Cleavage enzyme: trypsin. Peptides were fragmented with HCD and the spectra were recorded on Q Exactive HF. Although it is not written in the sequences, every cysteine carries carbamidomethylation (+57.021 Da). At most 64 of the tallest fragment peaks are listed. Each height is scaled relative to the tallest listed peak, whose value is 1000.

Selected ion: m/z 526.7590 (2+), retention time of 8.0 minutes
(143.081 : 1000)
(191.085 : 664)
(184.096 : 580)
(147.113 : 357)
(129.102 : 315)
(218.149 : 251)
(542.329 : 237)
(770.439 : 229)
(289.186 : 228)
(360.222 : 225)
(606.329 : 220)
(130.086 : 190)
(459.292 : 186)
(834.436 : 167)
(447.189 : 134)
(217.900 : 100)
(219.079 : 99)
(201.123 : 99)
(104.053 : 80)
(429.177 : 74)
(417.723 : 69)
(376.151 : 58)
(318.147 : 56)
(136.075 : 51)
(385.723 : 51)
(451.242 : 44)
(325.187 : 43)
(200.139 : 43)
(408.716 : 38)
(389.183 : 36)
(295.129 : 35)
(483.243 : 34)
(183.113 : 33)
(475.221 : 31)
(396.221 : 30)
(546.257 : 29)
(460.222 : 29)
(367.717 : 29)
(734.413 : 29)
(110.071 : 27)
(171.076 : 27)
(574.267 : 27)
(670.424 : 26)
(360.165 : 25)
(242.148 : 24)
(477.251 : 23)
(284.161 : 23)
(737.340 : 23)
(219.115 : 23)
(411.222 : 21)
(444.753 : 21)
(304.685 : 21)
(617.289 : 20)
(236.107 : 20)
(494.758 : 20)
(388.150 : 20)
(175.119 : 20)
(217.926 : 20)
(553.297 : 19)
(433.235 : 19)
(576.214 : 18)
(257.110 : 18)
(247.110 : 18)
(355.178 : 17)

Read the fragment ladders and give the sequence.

The precursor is at m/z 526.7590, its charge is 2+, and its neutral mass is 1051.503 Da.

The y ladder begins at 19.018 (water plus a proton) and is read from the C-terminus:
y1 147.113: +128.095 = K
y2 218.149: +71.036 = A
y3 289.186: +71.037 = A
y4 360.222: +71.036 = A
y5 459.292: +99.070 = V
y6 606.329: +147.037 = M(+15.99)
y ion 834.436: +228.107 = a gap, perhaps D + L/I, or E + V, or M + P
Going from the last y ion to the whole peptide (MH+): 218.07 = a gap, perhaps A + M(+15.99), or M + S

The b-ion series, read from the N-terminus, with a start of 1.007 (one proton):
b2 219.079: +218.072 = a gap, perhaps A + M(+15.99), or M + S
b ion 447.189: +228.110 = a gap, perhaps D + L/I, or E + V, or M + P

Partial sequence: [218.072][228.110]M[Oxidation]VAAAK.

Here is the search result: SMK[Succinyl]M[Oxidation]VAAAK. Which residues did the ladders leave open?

SM accounts for the 218.072 gap (calc. 218.073).
K[Succinyl] accounts for the 228.110 gap (calc. 228.111).
Its calculated mass is 1051.504 Da, and the precursor gives 1051.503.

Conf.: 99%
Ion assignments:
  147.113 y_1
  218.149 y_2
  289.186 y_3
  360.222 y_4
  459.292 y_5
  606.329 y_6
  834.436 y_7
  417.723 y_7(2+)
  483.243 y_8(2+)
  219.079 b_2
  447.189 b_3
  129.102 y_1-H2O
  130.086 y_1-NH3
  200.139 y_2-H2O
  201.123 y_2-NH3
  542.329 y_6-CH4SO
  770.439 y_7-CH4SO
  385.723 y_7-CH4SO(2+)
  451.242 y_8-CH4SO(2+)
  429.177 b_3-H2O
  576.214 b_4-H2O
  191.085 a_2
  494.758 precursor-CH4SO(2+)
  143.081 int(AA)
  219.115 int(M[Oxidation]V-CO)
  242.148 int(VAA)
  247.110 int(M[Oxidation]V)
  318.147 int(M[Oxidation]VA)
  376.151 int(K[Succinyl]M[Oxidation])
  389.183 int(M[Oxidation]VAA)
  475.221 int(K[Succinyl]M[Oxidation]V)
  546.257 int(K[Succinyl]M[Oxidation]VA)
  104.053 Imm-M